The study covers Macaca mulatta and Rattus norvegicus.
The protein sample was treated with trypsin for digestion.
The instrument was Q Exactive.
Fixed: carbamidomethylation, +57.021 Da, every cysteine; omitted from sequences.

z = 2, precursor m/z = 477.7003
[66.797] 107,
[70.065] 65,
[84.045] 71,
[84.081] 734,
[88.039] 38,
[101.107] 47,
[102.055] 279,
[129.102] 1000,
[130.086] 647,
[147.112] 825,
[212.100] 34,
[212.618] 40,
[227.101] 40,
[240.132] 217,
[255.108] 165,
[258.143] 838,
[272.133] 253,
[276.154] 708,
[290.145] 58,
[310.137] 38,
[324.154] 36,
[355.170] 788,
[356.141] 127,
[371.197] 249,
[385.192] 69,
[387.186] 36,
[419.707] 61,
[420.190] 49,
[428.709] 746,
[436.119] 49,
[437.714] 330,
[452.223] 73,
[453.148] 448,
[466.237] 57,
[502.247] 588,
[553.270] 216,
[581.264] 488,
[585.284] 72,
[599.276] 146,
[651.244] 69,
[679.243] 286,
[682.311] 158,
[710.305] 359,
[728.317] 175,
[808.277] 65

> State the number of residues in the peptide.
Residue count: 7.

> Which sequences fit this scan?
DRT[Phospho]PEEK
Certainty: 0.99
Competing matches: n/a

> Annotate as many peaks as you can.
129.102 y1-H2O, 258.143 y2-H2O, 147.112 y1, 355.170 b3-H3PO4, 428.709 parent-H3PO4^2, 84.081 imm. K-NH3, 276.154 y2, 130.086 y1-NH3, 502.247 y4, 581.264 b5-H3PO4, 453.148 b3, 710.305 b6-H3PO4, 679.243 b5, 102.055 imm. E, 272.133 b2, 371.197 y6-H3PO4^2, 255.108 b2-NH3, 356.141 internal-PEE, 452.223 b4-H3PO4, 585.284 y5-H3PO4, 84.045 imm. E-H2O, 651.244 a5, 70.065 imm. P, 808.277 b6, 436.119 b3-NH3, 101.107 imm. K, 227.101 internal-PE, 88.039 a1, 387.186 y3-H2O

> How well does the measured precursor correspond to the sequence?
The error is +0.5 ppm relative to the theoretical m/z of 477.7000.